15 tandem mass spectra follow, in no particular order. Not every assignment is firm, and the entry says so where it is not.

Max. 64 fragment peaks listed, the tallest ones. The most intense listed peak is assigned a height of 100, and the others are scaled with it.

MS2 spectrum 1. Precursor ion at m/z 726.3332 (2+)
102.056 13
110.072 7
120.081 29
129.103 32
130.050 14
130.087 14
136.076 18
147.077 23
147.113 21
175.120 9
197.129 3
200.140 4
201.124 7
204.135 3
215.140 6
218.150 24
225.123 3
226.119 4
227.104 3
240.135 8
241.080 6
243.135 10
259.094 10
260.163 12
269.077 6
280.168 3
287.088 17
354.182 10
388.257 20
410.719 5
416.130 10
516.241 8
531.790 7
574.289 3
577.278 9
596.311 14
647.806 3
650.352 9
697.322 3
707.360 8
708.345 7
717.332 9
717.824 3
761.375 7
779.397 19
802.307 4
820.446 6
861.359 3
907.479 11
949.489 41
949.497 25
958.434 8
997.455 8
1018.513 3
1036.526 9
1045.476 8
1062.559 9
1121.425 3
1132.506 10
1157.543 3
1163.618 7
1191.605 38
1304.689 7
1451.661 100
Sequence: [Formyl]-EEEEKEFDGLAK (0.90)
Peak identities: 147.113 y1+, 218.150 y2+, 388.257 y4+, 650.352 y6+, 779.397 y7+, 907.479 y8+, 1036.526 y9+, 647.806 y11++, 287.088 b2+, 416.130 b3+, 802.307 b6+, 1121.425 b9+, 129.103 y1-H2O+, 130.087 y1-NH3+, 200.140 y2-H2O+, 201.124 y2-NH3+, 761.375 y7-H2O+, 1018.513 y9-H2O+, 574.289 y10-H2O++, 269.077 b2-H2O+, 130.050 a1+, 259.094 a2+, 717.332 parent-H2O++, 717.824 parent-NH3++, 1451.661 parent+, 102.056 imm E, 120.081 imm F

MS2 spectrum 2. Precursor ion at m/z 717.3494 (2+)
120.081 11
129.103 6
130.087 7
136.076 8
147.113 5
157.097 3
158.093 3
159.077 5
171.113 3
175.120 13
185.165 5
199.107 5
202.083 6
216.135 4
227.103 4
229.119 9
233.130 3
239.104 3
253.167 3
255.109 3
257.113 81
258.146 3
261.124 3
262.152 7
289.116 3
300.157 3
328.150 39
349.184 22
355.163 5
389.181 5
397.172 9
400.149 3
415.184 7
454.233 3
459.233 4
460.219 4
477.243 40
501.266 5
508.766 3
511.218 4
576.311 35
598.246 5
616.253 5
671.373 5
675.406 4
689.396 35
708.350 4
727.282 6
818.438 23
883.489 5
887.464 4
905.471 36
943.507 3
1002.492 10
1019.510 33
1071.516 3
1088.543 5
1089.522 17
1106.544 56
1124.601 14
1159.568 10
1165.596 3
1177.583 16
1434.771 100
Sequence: [Formyl]-EVASNSELVQSSR (0.90)
Peak identities: 175.120 y1+, 262.152 y2+, 349.184 y3+, 477.243 y4+, 576.311 y5+, 689.396 y6+, 818.438 y7+, 905.471 y8+, 1019.510 y9+, 1106.544 y10+, 1177.583 y11+, 257.113 b2+, 328.150 b3+, 415.184 b4+, 616.253 b6+, 158.093 y1-NH3+, 459.233 y4-H2O+, 460.219 y4-NH3+, 887.464 y8-H2O+, 1002.492 y9-NH3+, 1088.543 y10-H2O+, 1089.522 y10-NH3+, 1159.568 y11-H2O+, 239.104 b2-H2O+, 397.172 b4-H2O+, 511.218 b5-H2O+, 598.246 b6-H2O+, 229.119 a2+, 300.157 a3+, 159.077 int. AS, 171.113 int. VA, 202.083 int. SN, 258.146 int. VAS, 289.116 int. SNS

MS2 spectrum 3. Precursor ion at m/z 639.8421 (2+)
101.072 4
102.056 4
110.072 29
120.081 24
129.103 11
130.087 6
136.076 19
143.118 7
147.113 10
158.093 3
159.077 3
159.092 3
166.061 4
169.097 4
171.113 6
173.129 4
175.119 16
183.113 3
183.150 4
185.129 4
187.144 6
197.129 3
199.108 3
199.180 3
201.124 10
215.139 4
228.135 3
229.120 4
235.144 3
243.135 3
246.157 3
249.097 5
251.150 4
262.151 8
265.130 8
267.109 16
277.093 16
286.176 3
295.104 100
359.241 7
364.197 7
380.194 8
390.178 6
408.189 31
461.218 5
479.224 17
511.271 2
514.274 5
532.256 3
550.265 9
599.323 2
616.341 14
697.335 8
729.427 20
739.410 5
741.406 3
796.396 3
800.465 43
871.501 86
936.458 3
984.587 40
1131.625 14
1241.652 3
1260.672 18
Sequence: [Formyl]-EHLAAIQELAR (0.85)
Peak identities: 175.119 y1+, 246.157 y2+, 359.241 y3+, 616.341 y5+, 729.427 y6+, 800.465 y7+, 871.501 y8+, 984.587 y9+, 295.104 b2+, 408.189 b3+, 479.224 b4+, 550.265 b5+, 158.093 y1-NH3+, 277.093 b2-H2O+, 390.178 b3-H2O+, 461.218 b4-H2O+, 532.256 b5-H2O+, 267.109 a2+, 380.194 a3+, 185.129 int. LA, 215.139 int. EL-CO, 243.135 int. EL, 251.150 int. HL, 101.072 imm Q, 102.056 imm E, 110.072 imm H

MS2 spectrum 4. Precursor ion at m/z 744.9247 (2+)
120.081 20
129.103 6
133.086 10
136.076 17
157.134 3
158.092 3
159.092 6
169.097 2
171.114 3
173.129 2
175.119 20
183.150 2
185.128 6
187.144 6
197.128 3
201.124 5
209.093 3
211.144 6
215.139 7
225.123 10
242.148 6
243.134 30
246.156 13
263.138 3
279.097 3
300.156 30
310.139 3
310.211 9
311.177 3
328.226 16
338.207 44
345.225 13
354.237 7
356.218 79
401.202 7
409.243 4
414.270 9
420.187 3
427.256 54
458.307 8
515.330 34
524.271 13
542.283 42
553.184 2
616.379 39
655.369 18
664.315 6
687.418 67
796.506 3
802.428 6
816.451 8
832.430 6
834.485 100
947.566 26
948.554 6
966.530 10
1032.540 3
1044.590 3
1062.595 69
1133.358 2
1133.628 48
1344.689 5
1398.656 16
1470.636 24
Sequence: [Formyl]-ITLADLFATGIVAR (0.85)
Peak identities: 175.119 y1+, 246.156 y2+, 345.225 y3+, 458.307 y4+, 515.330 y5+, 616.379 y6+, 687.418 y7+, 834.485 y8+, 947.566 y9+, 1062.595 y10+, 1133.628 y11+, 243.134 b2+, 356.218 b3+, 427.256 b4+, 542.283 b5+, 655.369 b6+, 802.428 b7+, 158.092 y1-NH3+, 1044.590 y10-H2O+, 225.123 b2-H2O+, 338.207 b3-H2O+, 409.243 b4-H2O+, 524.271 b5-H2O+, 215.139 a2+, 328.226 a3+, 157.134 int. LA-CO, 171.114 int. GI, 185.128 int. LA, 300.156 int. LAD, 401.202 int. TLAD, 120.081 imm F

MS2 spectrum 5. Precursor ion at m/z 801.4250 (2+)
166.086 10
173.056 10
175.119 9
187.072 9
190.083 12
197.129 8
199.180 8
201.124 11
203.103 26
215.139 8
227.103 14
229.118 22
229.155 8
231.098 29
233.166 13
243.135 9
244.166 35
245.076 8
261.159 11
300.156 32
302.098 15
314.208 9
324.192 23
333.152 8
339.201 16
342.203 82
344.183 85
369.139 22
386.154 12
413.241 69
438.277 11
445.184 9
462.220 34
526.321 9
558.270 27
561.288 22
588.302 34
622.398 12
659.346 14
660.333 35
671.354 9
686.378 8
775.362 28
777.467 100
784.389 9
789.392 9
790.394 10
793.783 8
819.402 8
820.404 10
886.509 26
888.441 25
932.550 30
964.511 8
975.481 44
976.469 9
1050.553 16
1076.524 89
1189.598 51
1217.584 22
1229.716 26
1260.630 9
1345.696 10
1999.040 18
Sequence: [Formyl]-LSLAITSLDEDLQR (0.75); else LS[Formyl]LAITSLDEDLQR (0.10)
The fragments leave the site open.
Peak identities, taking the likeliest candidate: 175.119 y1+, 660.333 y5+, 775.362 y6+, 888.441 y7+, 975.481 y8+, 1076.524 y9+, 1189.598 y10+, 1260.630 y11+, 229.118 b2+, 342.203 b3+, 413.241 b4+, 526.321 b5+, 324.192 b3-H2O+, 201.124 a2+, 314.208 a3+

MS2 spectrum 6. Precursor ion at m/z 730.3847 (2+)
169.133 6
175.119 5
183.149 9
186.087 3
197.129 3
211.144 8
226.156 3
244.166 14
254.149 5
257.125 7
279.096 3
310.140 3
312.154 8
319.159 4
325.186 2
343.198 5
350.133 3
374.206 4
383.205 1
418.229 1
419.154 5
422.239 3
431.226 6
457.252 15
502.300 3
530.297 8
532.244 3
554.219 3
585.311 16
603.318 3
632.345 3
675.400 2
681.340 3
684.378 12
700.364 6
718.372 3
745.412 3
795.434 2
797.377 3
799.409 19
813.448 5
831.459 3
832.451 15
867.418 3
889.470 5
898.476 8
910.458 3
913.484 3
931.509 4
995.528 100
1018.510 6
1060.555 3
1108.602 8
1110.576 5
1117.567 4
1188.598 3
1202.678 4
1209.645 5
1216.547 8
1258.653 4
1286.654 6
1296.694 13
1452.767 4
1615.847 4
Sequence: GTIAVEGSDLVVN[Deamidated]GK (0.60)
Peak identities: 319.159 y3+, 418.229 y4+, 745.412 y7+, 832.451 y8+, 889.470 y9+, 1018.510 y10+, 1117.567 y11+, 1188.598 y12+, 343.198 b4+, 254.149 b3-H2O+, 325.186 b4-H2O+, 244.166 a3+

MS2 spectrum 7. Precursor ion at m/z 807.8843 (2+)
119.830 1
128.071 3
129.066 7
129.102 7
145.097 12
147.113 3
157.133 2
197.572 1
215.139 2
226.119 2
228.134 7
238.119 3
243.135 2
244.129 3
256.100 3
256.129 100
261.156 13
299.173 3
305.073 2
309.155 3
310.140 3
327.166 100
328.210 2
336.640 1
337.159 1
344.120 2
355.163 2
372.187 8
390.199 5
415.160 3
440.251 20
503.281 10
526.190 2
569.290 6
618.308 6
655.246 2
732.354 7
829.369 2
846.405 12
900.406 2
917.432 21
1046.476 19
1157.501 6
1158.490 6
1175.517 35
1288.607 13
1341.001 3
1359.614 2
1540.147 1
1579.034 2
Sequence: [Formyl]-VQALEEANNDLENK (0.90)
Peak identities: 147.113 y1+, 261.156 y2+, 390.199 y3+, 503.281 y4+, 618.308 y5+, 732.354 y6+, 846.405 y7+, 917.432 y8+, 1046.476 y9+, 1175.517 y10+, 1288.607 y11+, 128.071 b1+, 256.129 b2+, 327.166 b3+, 440.251 b4+, 569.290 b5+, 129.102 y1-H2O+, 244.129 y2-NH3+, 372.187 y3-H2O+, 829.369 y7-NH3+, 900.406 y8-NH3+, 1157.501 y10-H2O+, 1158.490 y10-NH3+, 238.119 b2-H2O+, 309.155 b3-H2O+, 310.140 b3-NH3+, 228.134 a2+, 299.173 a3+, 215.139 int. LE-CO, 243.135 int. LE, 344.120 int. NND, 415.160 int. ANND

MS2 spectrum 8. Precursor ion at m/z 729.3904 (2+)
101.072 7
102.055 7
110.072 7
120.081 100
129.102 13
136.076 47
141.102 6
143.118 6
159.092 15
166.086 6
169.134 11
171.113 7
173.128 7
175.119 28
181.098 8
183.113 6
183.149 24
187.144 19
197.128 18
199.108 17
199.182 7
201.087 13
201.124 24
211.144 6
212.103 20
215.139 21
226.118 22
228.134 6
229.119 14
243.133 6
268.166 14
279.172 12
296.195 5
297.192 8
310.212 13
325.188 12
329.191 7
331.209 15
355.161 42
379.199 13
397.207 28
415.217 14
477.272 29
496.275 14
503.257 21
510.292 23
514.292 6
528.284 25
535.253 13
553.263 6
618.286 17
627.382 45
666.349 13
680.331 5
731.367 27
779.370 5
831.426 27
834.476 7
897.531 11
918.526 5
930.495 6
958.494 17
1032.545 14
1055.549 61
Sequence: EAITIVPQEPTLF (0.90)
Peak identities: 166.086 y1+, 279.172 y2+, 477.272 y4+, 831.426 y7+, 930.495 y8+, 201.087 b2+, 415.217 b4+, 627.382 b6+, 397.207 b4-H2O+, 510.292 b5-H2O+, 834.476 b8-H2O+, 102.055 a1+, 310.212 int. IVP, 325.188 int. VPQ, 355.161 int. PQE, 553.263 int. PQEPT, 666.349 int. PQEPTL, 101.072 imm Q, 120.081 imm F

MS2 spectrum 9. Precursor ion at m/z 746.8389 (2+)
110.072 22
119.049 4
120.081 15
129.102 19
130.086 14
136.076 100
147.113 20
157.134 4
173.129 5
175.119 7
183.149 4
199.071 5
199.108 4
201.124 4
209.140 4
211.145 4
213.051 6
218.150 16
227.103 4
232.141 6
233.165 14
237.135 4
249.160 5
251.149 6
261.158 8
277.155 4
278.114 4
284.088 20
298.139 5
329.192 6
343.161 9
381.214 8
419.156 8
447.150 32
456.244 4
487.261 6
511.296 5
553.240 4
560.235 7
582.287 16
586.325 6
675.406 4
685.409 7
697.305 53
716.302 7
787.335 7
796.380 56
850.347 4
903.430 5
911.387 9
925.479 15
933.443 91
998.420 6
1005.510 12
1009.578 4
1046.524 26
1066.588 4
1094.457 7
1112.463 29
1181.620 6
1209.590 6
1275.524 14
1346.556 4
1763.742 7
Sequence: DN[Ammonia-loss]AYLHVDSNYAK (0.70)
Peak identities: 147.113 y1+, 218.150 y2+, 381.214 y3+, 582.287 y5+, 796.380 y7+, 933.443 y8+, 1046.524 y9+, 1209.590 y10+, 213.051 b2+, 284.088 b3+, 447.150 b4+, 560.235 b5+, 911.387 b8+, 998.420 b9+, 1112.463 b10+, 1275.524 b11+, 1346.556 b12+, 129.102 y1-H2O+, 130.086 y1-NH3+, 201.124 y2-NH3+, 1094.457 b10-H2O+, 419.156 a4+, 209.140 int. HV-CO, 237.135 int. HV, 249.160 int. YL-CO, 251.149 int. LH, 277.155 int. YL, 278.114 int. NY, 110.072 imm H, 136.076 imm Y

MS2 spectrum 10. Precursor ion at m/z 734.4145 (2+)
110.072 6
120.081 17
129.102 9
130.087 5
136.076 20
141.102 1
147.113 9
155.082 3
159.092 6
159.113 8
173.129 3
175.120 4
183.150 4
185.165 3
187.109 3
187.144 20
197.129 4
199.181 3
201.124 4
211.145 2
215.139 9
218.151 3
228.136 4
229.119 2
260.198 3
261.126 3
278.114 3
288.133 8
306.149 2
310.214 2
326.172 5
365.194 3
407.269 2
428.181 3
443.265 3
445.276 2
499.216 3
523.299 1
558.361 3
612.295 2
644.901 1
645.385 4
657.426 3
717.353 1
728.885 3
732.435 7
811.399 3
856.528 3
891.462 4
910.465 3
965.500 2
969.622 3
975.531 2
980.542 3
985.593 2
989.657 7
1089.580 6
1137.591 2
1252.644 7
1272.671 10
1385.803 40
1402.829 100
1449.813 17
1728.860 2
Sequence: PGSGEAIQAVINIAK (0.90)
Peak identities: 147.113 y1+, 218.151 y2+, 445.276 y4+, 558.361 y5+, 657.426 y6+, 856.528 y8+, 969.622 y9+, 155.082 b2+, 428.181 b5+, 499.216 b6+, 612.295 b7+, 811.399 b9+, 910.465 b10+, 1137.591 b12+, 129.102 y1-H2O+, 130.087 y1-NH3+, 201.124 y2-NH3+

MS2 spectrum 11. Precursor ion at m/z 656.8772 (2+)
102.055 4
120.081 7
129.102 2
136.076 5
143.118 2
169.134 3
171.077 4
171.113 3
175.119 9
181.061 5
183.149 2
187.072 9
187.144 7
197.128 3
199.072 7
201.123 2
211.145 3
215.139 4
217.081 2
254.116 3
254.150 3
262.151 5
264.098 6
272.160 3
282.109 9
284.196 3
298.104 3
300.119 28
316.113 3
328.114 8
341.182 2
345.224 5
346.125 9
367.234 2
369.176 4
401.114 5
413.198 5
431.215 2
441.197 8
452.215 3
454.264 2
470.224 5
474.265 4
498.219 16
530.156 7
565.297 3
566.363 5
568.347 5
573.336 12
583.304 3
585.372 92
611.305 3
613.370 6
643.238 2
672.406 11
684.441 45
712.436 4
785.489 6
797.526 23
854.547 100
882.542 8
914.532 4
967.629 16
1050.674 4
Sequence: EST[Formyl]LGLVPLLSR (0.85)
Peak identities: 175.119 y1+, 262.151 y2+, 585.372 y5+, 684.441 y6+, 797.526 y7+, 854.547 y8+, 967.629 y9+, 217.081 b2+, 346.125 b3+, 568.347 y5-NH3+, 199.072 b2-H2O+, 328.114 b3-H2O+, 441.197 b4-H2O+, 498.219 b5-H2O+, 611.305 b6-H2O+, 102.055 a1+, 143.118 int. LG-CO, 169.134 int. VP-CO, 171.113 int. LG, 183.149 int. PL-CO, 197.128 int. VP, 201.123 int. LS, 211.145 int. PL, 284.196 int. LGL, 367.234 int. GLVP

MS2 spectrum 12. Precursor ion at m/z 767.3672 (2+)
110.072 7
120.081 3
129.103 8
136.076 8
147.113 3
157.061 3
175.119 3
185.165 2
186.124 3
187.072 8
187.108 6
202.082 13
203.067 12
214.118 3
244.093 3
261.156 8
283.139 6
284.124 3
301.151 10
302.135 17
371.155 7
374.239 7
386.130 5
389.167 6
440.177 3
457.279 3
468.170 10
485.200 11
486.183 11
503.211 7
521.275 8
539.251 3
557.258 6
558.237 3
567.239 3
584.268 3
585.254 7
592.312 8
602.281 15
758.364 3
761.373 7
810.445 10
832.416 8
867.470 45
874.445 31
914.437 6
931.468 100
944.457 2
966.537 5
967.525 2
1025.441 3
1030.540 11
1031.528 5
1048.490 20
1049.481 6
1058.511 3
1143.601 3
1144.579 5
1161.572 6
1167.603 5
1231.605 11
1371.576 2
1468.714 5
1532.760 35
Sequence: SDVSNVGPNAAM[Oxidation]LNK as its M+1 isotope (0.99)
Peak identities: 147.113 y1+, 261.156 y2+, 374.239 y3+, 521.275 y4+, 592.312 y5+, 874.445 y8+, 931.468 y9+, 1030.540 y10+, 1144.579 y11+, 1231.605 y12+, 203.067 b2+, 302.135 b3+, 389.167 b4+, 503.211 b5+, 602.281 b6+, 129.103 y1-H2O+, 457.279 y4-CH4SO+, 810.445 y8-CH4SO+, 867.470 y9-CH4SO+, 914.437 y9-NH3+, 966.537 y10-CH4SO+, 284.124 b3-H2O+, 371.155 b4-H2O+, 485.200 b5-H2O+, 486.183 b5-NH3+, 584.268 b6-H2O+, 585.254 b6-NH3+, 758.364 parent-NH3++, 186.124 int. NV-CO, 187.108 int. VS, 202.082 int. SN, 214.118 int. NV, 283.139 int. PNA, 301.151 int. VSN

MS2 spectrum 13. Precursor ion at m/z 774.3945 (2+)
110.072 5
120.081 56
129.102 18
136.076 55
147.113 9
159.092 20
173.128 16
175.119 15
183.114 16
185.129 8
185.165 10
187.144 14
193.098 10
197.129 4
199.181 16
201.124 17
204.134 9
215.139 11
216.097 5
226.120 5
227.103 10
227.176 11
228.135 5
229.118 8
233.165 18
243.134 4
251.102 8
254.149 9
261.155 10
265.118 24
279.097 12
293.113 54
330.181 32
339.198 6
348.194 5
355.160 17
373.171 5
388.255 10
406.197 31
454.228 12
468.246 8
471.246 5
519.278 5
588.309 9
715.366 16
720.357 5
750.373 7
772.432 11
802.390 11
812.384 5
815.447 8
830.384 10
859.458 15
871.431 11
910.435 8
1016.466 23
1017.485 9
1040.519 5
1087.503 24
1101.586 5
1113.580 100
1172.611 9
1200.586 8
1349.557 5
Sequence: VTFIAWS[Formyl]PDDAGIK (0.90)
Peak identities: 147.113 y1+, 388.255 y4+, 715.366 y7+, 830.384 y8+, 1016.466 y9+, 1087.503 y10+, 1200.586 y11+, 201.124 b2+, 348.194 b3+, 129.102 y1-H2O+, 812.384 y8-H2O+, 183.114 b2-H2O+, 330.181 b3-H2O+, 173.128 a2+, 120.081 imm F, 159.092 imm W

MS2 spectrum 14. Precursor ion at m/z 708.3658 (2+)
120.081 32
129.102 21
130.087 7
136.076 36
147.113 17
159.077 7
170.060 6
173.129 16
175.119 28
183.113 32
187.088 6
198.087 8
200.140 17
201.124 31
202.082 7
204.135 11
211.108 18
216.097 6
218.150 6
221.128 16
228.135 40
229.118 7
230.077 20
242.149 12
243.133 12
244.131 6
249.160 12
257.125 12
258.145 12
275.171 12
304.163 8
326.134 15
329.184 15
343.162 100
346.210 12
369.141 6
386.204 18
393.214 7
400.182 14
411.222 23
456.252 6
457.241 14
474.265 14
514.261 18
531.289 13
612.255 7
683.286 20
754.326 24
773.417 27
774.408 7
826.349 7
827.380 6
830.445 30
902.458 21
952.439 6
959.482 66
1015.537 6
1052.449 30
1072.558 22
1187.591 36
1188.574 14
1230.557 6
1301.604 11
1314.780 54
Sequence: VENLHQYIDQR as its M+1 isotope (0.50); else KEQAQRELEER (0.10)
Different peptides fit this precursor.
Peak identities, taking the likeliest candidate: 175.119 y1+, 531.289 y4+, 959.482 y7+, 1072.558 y8+, 229.118 b2+, 343.162 b3+, 456.252 b4+, 514.261 y4-NH3+, 211.108 b2-H2O+, 326.134 b3-NH3+, 201.124 a2+, 136.076 imm Y

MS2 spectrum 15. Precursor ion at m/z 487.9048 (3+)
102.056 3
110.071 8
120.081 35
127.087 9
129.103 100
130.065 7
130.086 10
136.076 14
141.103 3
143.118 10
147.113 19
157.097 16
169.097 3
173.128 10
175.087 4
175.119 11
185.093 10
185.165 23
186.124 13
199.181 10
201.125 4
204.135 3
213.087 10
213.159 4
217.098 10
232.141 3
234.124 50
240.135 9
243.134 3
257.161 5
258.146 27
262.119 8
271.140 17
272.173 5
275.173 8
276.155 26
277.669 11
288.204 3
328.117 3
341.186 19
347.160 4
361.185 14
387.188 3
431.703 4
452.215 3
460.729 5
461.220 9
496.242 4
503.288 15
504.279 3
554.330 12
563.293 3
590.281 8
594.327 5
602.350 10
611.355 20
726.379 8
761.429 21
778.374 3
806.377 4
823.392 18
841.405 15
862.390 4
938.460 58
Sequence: unidentified

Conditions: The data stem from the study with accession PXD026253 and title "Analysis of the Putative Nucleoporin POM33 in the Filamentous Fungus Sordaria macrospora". Organism(s): Sordaria macrospora. For digestion, trypsin was used. Source instrument: Q Exactive HF. Where isotope peaks gave a fragment's charge, it was converted to its singly charged m/z.